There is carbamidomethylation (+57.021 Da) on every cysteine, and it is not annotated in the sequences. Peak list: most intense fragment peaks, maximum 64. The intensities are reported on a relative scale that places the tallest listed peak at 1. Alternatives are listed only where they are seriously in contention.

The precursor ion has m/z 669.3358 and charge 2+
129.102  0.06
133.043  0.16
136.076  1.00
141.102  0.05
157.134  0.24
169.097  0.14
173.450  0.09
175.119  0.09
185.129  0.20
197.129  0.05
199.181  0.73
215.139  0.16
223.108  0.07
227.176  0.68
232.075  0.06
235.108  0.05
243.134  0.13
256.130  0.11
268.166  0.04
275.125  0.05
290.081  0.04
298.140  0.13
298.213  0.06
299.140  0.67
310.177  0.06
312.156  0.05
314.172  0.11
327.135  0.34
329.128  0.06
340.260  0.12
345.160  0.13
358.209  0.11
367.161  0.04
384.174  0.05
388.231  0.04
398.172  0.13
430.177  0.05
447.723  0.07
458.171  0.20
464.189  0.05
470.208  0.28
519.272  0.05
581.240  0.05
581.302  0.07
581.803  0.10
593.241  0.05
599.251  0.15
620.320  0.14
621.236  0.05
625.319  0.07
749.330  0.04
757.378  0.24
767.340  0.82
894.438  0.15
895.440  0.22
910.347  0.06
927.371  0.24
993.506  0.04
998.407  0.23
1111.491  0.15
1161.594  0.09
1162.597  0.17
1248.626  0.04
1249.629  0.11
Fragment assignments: immonium Y (136.076), y6+ (767.340), a2+ (199.181), b2+ (227.176), y5-NH3++ (327.135), y3+ (470.208), int LA-CO (157.134), y7+ (927.371), y8+ (998.407), int LA (185.129), int CPAE (458.171), immonium C(cam) (133.043), y9+ (1111.491), y4+ (599.251), int PA (169.097), int PAE (298.140), int LAC (345.160), b3+ (340.260), y1-H2O+ (129.102), int AC (232.075), int ACP (329.128), y2+ (310.177), int LLA (298.213), y7-NH3+ (910.347), y4-H2O+ (581.240), int PAECY (621.236), y7++ (464.189), int PA-CO (141.102), y6++ (384.174), y6-H2O+ (749.330), int EC (290.081)
Proposed sequence: LLLACPAECYK (confidence 99%)
Theoretical neutral mass: 1336.6519 Da | Error: +3.8 ppm | Bond coverage: 7 of 10 | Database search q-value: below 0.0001 | From protein: Ferredoxin family protein (HMPREF0397_1658, D5REM3) | Protein positions: 39-49 | Protein's organism: Fusobacterium nucleatum | Order not fixed by the main ion series: P6-A7, Y10-K11

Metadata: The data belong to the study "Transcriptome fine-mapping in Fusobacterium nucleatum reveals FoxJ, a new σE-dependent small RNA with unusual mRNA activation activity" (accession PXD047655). The sample comes from Fusobacterium nucleatum subsp. nucleatum ATCC 23726. Conditions of this sample: strain: ATCC 23726; material: cells; genome: NZ_CP028109.1. Digestion: trypsin. Peptides were fragmented with HCD and the spectra were recorded on Orbitrap Fusion.